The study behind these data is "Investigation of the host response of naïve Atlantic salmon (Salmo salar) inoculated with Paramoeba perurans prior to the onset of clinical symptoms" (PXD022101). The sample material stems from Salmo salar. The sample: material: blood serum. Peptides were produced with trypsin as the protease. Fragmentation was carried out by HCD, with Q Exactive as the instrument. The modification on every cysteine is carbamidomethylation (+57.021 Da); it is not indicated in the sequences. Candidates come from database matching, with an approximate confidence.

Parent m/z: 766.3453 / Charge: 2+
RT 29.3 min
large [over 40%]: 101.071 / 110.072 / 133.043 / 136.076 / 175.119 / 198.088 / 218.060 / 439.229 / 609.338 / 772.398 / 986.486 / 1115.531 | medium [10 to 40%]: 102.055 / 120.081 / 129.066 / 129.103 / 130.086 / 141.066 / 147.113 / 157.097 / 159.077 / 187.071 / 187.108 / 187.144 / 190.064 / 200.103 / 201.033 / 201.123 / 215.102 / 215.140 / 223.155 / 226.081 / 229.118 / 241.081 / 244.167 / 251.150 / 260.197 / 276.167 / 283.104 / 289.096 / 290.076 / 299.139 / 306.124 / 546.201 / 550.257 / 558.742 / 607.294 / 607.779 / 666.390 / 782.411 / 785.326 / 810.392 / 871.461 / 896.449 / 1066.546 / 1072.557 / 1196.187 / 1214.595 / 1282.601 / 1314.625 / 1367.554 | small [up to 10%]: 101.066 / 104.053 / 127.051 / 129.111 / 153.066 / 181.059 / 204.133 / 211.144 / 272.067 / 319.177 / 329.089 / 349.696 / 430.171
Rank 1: GCAQEDVYGIYTR
Confidence: almost certain
Runners-up: none in contention
Modified residues: only the fixed ones
Elemental formula: C65H98N18O23S
Calculated monoisotopic mass: 1530.6773 Da
Precursor mass error: -0.8 ppm
Share of listed intensity explained: 46%
Bonds covered: 10 of 12
Peaks accounted for: 101.071 imm. Q, 102.055 imm. E, 133.043 imm. C(cam), 136.076 imm. Y, 175.119 y1, 190.064 a2, 218.060 b2, 276.167 y2, 289.096 b3, 439.229 y3, 546.201 b5, 609.338 y5, 772.398 y6, 871.461 y7, 986.486 y8, 1115.531 y9, 1314.625 y11